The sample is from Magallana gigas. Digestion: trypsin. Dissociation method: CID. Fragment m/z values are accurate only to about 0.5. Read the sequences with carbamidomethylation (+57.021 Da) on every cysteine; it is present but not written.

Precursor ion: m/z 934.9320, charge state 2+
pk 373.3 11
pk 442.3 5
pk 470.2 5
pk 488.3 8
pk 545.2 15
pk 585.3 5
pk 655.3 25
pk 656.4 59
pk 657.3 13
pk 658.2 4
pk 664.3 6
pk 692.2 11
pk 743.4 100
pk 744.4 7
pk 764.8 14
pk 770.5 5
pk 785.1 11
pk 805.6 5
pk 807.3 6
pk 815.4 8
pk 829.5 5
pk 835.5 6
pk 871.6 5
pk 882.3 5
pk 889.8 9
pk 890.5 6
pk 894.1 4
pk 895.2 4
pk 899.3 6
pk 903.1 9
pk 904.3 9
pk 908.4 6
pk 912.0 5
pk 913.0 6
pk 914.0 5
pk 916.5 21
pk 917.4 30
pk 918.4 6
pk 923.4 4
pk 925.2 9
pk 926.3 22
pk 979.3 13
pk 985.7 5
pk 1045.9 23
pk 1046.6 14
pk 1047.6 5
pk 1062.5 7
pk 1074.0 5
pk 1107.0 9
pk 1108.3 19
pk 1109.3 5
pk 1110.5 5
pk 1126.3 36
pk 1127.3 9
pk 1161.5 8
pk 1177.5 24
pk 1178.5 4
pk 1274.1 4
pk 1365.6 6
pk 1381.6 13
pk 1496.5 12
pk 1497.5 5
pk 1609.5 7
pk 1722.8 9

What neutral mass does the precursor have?
1867.849 Da, the result of (m/z minus 1.00728) times 2.

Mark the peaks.
mz,ion
743.4,y6
1126.3,b10
1177.5,y10
1108.3,b10-H2O
545.2,b5
764.8,y13²⁺
1381.6,y12
979.3,b9
1496.5,b13
692.2,b6
373.3,y3
1127.3,b10 isotope
904.3,b8-H2O
1722.8,b15
815.4,y14²⁺
488.3,b4
1062.5,y9
744.4,y6 isotope
1609.5,b14
890.5,y7
807.3,b7
1365.6,b12-H2O
664.3,a6
1497.5,b13 isotope
470.2,b4-H2O
1178.5,y10 isotope

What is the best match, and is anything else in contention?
{"(pyro)-QQTFGFDDGM(ox)PCILLK": 0.99}